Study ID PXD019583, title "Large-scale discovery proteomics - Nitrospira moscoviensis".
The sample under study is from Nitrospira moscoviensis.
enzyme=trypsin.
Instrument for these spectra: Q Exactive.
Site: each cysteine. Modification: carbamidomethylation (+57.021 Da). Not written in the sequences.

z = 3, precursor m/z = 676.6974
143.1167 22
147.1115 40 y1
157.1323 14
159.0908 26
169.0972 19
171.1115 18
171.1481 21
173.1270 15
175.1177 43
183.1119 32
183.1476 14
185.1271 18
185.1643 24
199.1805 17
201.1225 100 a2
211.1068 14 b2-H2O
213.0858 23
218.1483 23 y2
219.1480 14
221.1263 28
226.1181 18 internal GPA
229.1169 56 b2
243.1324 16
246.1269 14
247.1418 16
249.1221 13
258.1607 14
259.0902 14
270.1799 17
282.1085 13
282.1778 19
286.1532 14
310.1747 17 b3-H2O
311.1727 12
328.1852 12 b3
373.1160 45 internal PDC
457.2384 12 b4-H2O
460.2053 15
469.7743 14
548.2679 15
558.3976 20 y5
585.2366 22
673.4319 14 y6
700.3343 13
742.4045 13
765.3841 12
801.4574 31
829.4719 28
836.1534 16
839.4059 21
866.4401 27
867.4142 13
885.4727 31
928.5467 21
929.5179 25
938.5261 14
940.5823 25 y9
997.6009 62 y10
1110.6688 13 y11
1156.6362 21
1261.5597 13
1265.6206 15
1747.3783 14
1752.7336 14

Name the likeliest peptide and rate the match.
EVVFAPDCIGPAVDKLVAK - 0.99